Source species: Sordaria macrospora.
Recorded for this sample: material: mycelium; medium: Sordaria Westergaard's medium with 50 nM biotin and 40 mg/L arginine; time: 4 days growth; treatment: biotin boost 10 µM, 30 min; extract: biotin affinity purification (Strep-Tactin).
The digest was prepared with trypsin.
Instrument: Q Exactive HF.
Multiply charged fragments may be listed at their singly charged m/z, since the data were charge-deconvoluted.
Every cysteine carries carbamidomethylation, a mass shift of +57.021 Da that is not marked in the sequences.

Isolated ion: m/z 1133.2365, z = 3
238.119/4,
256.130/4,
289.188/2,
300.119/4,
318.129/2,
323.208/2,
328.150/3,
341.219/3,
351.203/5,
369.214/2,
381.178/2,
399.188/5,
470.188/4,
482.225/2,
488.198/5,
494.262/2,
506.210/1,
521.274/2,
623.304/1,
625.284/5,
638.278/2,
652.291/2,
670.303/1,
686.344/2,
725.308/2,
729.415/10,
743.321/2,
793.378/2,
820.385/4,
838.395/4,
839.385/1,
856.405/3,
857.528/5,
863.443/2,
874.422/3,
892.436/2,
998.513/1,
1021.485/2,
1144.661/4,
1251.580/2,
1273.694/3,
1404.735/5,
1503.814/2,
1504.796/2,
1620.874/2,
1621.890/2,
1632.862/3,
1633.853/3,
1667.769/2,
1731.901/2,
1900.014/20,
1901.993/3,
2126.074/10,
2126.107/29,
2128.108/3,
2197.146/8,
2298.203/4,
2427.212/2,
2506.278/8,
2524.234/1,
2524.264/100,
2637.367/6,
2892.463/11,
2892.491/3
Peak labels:
y3 +AAK: 289.188
y7: 729.415
y11: 1144.661
y12 +E: 1273.694
y13 +M: 1404.735
y14 +V: 1503.814
y15 +E: 1632.862
y16 +V: 1731.901
y18 +PA: 1900.014
y20 +PE: 2126.107
y21 +A: 2197.146
y22 +T: 2298.203
y23 +E: 2427.212
y24 +P: 2524.264
y25 +I: 2637.367
y28 +PAS: 2892.491
b3 +STE: 318.129
b5 +ST: 506.210
b9: 874.422
y24-18: 2506.278
b3-18: 300.119
b5-18: 488.198
b8-18: 743.321
b9-18: 856.405
internal PAS-18: 238.119
internal PAS: 256.130
internal PET: 328.150
internal PASI: 369.214
internal PETA: 399.188
internal PEPAV: 494.262
internal PEPAVE: 623.304
internal PETAPE: 625.284
y15 M+1: 1633.853
Proposed peptides:
- STESTPASIPETAPEPAVEVMESTVKPTEIAAK	near certain, 99%
Modified residues: none; Elemental formula: C146H241N35O55S; Calculated mass: 3396.6858 Da; Share of listed intensity explained: 74%; Bonds covered: 17 of 32; Organism: Sordaria macrospora